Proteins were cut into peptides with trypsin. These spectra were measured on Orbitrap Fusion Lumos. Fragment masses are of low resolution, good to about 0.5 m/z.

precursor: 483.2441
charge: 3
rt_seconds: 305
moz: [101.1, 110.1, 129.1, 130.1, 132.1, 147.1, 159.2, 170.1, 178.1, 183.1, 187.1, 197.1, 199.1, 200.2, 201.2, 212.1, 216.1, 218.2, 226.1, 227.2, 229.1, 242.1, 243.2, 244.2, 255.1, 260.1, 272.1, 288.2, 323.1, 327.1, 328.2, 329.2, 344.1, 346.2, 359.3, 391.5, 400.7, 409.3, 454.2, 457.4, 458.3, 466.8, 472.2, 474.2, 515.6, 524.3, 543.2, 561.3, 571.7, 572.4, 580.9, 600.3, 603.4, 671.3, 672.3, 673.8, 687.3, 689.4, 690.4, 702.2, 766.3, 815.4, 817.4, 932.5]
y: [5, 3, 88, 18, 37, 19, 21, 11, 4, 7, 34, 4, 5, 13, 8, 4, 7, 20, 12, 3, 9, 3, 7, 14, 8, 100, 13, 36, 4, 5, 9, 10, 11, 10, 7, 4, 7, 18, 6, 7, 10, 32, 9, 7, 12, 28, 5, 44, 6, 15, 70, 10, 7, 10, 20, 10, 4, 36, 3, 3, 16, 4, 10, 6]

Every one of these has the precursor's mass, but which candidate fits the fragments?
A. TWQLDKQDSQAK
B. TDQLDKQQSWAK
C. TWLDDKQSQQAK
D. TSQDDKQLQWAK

Chosen: C (TWLDDKQSQQAK). Matching b and y ions: 6 for A, 4 for B, 15 for C and 5 for D.

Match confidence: 0.99
Explained peaks: 129.1 [y1-H2O], 147.1 [y1], 159.2 [immonium W], 200.2 [y2-H2O], 218.2 [y2], 260.1 [a2], 288.2 [b2], 328.2 [y3-H2O], 329.2 [y3-NH3], 346.2 [y3], 409.3 [y7 2+], 466.8 [y8 2+], 474.2 [y4], 524.3 [y9 2+], 561.3 [y5], 580.9 [y10 2+], 673.8 [y11 2+], 689.4 [y6], 690.4 [y6 13C], 817.4 [y7], 932.5 [y8]